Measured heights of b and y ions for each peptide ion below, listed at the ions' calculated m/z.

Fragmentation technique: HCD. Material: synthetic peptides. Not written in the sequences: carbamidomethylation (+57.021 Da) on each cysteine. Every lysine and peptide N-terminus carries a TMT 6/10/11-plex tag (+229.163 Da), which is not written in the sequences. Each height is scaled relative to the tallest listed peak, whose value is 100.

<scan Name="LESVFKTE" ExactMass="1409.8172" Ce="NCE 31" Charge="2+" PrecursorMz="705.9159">
<mz_values>343.254 472.297 559.329 581.865 606.366 632.389 658.397 753.434 805.466 852.503 939.535 1068.578</mz_values>
<intensity_values>62 68 100 84 39 54 74 57 34 18 72 80</intensity_values>
<label>"b1+" "b2+" "b3+" "b6++" "y3+" "b7++" "b4+" "y4+" "b5+" "y5+" "y6+" "y7+"</label>
</scan>

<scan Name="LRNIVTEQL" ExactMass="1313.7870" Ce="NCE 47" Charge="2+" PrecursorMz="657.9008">
<mz_values>132.102 260.160 343.254 363.745 413.279 463.803 499.355 528.324 592.353 613.398 726.482 825.551 926.598 1055.641</mz_values>
<intensity_values>83 11 69 100 63 43 37 26 3 46 37 14 9 9</intensity_values>
<label>"y1+" "y2+" "b1+" "b4++" "b5++" "b6++" "b2+" "b7++" "b8++" "b3+" "b4+" "b5+" "b6+" "b7+"</label>
</scan>

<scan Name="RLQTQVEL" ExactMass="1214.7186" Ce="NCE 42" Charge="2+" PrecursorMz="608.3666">
<mz_values>132.102 364.734 386.271 428.764 478.298 499.355 542.819 627.414 728.462 856.520</mz_values>
<intensity_values>14 15 12 100 17 5 16 5 12 43</intensity_values>
<label>"y1+" "b4++" "b1+" "b5++" "b6++" "b2+" "b7++" "b3+" "b4+" "b5+"</label>
</scan>

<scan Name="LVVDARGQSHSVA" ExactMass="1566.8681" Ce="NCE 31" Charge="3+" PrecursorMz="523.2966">
<mz_values>189.123 276.155 343.254 413.214 442.323 456.736 500.246 534.822 541.391 578.338 646.867 656.418 690.383</mz_values>
<intensity_values>7 3 4 2 3 64 2 4 3 19 38 100 26</intensity_values>
<label>"y2+" "y3+" "b1+" "y4+" "b2+" "y9++" "y5+" "b8++" "b3+" "b9++" "b10++" "b4+" "b11++"</label>
</scan>

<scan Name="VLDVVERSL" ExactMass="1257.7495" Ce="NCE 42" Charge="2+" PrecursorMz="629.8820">
<mz_values>132.102 219.134 329.239 375.235 442.323 504.278 520.819 557.350 564.335 603.346 656.418 702.414 755.486 817.441 884.529 930.525</mz_values>
<intensity_values>6 13 41 28 14 5 12 100 4 6 59 46 24 16 11 16</intensity_values>
<label>"y1+" "y2+" "b1+" "y3+" "b2+" "y4+" "b7++" "b3+" "b8++" "y5+" "b4+" "y6+" "b5+" "y7+" "b6+" "y8+"</label>
</scan>

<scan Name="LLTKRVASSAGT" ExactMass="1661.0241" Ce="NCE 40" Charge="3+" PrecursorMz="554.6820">
<mz_values>120.066 177.087 248.124 343.254 456.338 457.826 535.876 553.330 557.386 603.854 660.396 664.445 707.961 743.479 748.395 771.990 1319.784</mz_values>
<intensity_values>100 53 3 73 34 45 9 9 11 8 33 14 34 19 5 17 3</intensity_values>
<label>"y1+" "y2+" "y3+" "b1+" "b2+" "b4++" "b5++" "y9++" "b3+" "y10++" "y11++" "b8++" "b9++" "b10++" "y8+" "b11++" "y11+"</label>
</scan>

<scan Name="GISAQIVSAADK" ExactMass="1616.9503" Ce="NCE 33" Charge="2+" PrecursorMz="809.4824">
<mz_values>287.192 376.276 400.276 487.308 491.303 558.345 562.340 633.377 686.403 720.409 799.488 819.477 898.556 932.561 985.588 1056.625 1060.620 1127.662 1131.657 1218.689 1242.689 1331.773</mz_values>
<intensity_values>18 100 31 21 16 22 18 14 45 40 43 38 30 17 11 7 11 7 8 16 27 2</intensity_values>
<label>"b1+" "y1+" "b2+" "b3+" "y2+" "b4+" "y3+" "y4+" "b5+" "y5+" "b6+" "y6+" "b7+" "y7+" "b8+" "b9+" "y8+" "b10+" "y9+" "y10+" "b11+" "y11+"</label>
</scan>

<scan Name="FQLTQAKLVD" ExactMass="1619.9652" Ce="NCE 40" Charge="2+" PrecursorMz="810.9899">
<mz_values>377.239 505.297 618.381 638.395 694.937 703.455 719.429 744.471 774.492 847.488 902.551 918.525 1003.599 1116.683 1244.741</mz_values>
<intensity_values>77 100 41 82 28 23 35 9 22 37 9 28 14 5 4</intensity_values>
<label>"b1+" "b2+" "b3+" "b7++" "b8++" "y4+" "b4+" "b9++" "y5+" "b5+" "y6+" "b6+" "y7+" "y8+" "y9+"</label>
</scan>

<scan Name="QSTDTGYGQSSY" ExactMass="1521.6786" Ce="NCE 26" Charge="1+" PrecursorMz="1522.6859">
<mz_values>358.229 445.261 546.308 661.335 762.383 819.405 982.468 1039.489 1165.464 1167.548 1254.580 1341.612</mz_values>
<intensity_values>25 14 14 100 36 29 93 30 12 86 48 46</intensity_values>
<label>"b1+" "b2+" "b3+" "b4+" "b5+" "b6+" "b7+" "b8+" "y11+" "b9+" "b10+" "b11+"</label>
</scan>

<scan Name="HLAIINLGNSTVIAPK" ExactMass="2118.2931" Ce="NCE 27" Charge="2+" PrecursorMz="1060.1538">
<mz_values>367.229 473.328 480.313 544.366 551.350 657.450 664.434 777.518 891.561 1004.645 1342.789 1575.942 1646.979</mz_values>
<intensity_values>14 100 29 57 29 29 29 29 14 29 14 14 14</intensity_values>
<label>"b1+" "y2+" "b2+" "y3+" "b3+" "y4+" "b4+" "b5+" "b6+" "b7+" "y11+" "b13+" "b14+"</label>
</scan>

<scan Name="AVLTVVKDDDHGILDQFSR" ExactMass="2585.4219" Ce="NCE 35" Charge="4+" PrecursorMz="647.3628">
<mz_values>175.119 262.151 301.207 400.276 409.219 513.360 536.780 537.278 551.319 570.326 585.405 594.294 608.021 614.407 645.715 651.807 652.305 684.058 700.432 713.476 726.744 757.945 765.389 804.777 826.475 854.985 878.473 887.950 911.527 935.495 937.484 987.018 1037.542 1072.553 1187.580 1417.634</mz_values>
<intensity_values>8 3 8 11 4 11 11 41 23 51 8 5 8 14 2 1 27 10 32 11 2 100 53 2 5 6 17 3 2 48 11 2 1 5 2 2</intensity_values>
<label>"y1+" "y2+" "b1+" "b2+" "y3+" "b3+" "y9++" "y4+" "b11+++" "b12+++" "b7++" "y10++" "b13+++" "b4+" "b14+++" "y11++" "y5+" "b15+++" "b9++" "b5+" "b16+++" "b10++" "y6+" "b18+++" "b11++" "b12++" "y7+" "y13++" "b13++" "y8+" "y14++" "y15++" "y16++" "y9+" "y10+" "y12+"</label>
</scan>

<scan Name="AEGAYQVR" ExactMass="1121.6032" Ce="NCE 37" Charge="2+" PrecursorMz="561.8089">
<mz_values>175.119 274.187 301.207 430.250 487.271 558.308 693.368 721.372 822.410 849.430 948.499</mz_values>
<intensity_values>71 7 25 31 12 100 62 73 31 88 17</intensity_values>
<label>"y1+" "y2+" "b1+" "b2+" "b3+" "b4+" "y6+" "b5+" "y7+" "b6+" "b7+"</label>
</scan>

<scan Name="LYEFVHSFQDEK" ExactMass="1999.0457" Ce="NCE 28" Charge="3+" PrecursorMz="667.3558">
<mz_values>343.254 374.706 376.276 491.756 505.318 506.318 509.782 553.298 560.285 609.819 620.345 626.832 635.360 683.354 690.861 748.404 782.429 812.896 829.407 881.497 895.472 982.504 1018.556 1119.563</mz_values>
<intensity_values>7 4 22 4 48 11 93 96 70 4 67 19 30 11 48 85 37 11 7 100 56 70 11 7</intensity_values>
<label>"b1+" "y4++" "y1+" "y6++" "y2+" "b2+" "b6++" "b7++" "y7++" "y8++" "y3+" "b8++" "b3+" "y9++" "b9++" "y4+" "b4+" "b11++" "y11++" "b5+" "y5+" "y6+" "b6+" "y7+"</label>
</scan>